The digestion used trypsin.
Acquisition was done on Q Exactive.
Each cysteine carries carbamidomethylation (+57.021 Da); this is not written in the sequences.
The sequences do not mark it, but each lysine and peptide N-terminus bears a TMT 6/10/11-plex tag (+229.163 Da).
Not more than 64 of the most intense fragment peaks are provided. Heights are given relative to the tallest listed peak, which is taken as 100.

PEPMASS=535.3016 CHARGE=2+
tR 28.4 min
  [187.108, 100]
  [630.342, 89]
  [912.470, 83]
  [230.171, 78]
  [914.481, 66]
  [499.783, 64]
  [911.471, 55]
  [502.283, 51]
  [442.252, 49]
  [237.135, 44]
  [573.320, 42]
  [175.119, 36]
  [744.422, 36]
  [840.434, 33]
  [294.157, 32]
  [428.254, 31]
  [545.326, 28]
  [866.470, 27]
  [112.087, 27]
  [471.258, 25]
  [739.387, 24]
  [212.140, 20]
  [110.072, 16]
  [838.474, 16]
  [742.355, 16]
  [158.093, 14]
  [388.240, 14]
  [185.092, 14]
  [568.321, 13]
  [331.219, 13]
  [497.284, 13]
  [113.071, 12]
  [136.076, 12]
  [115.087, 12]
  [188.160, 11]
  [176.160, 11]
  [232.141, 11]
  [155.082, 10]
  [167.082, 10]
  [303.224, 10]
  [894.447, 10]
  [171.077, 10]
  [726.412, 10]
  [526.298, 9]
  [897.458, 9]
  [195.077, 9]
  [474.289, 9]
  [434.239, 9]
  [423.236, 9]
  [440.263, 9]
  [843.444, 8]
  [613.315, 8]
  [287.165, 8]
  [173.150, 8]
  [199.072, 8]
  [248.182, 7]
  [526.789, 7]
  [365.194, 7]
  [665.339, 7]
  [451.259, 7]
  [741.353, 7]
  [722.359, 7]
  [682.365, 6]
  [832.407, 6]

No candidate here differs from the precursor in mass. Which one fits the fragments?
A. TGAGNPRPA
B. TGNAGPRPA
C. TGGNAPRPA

B = TGNAGPRPA. A count of matched b and y ions gives 8 for A, 12 for B and 8 for C.

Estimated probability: 0.99
Ion assignments: 112.09 (imm(R-NH3)), 187.11 (y2), 230.17 (whole tag), 303.22 (a1), 331.22 (b1), 388.24 (b2), 423.24 (y4-NH3), 440.26 (y4), 442.25 (b7²⁺), 474.29 (a3), 497.28 (y5), 502.28 (b3), 526.30 (precursor-H2O²⁺), 526.79 (precursor-NH3²⁺), 545.33 (a4), 568.32 (y6), 573.32 (b4), 613.32 (b5-NH3), 630.34 (b5), 665.34 (y7-NH3), 682.37 (y7), 722.36 (y8-NH3), 739.39 (y8), 866.47 (b7-NH3)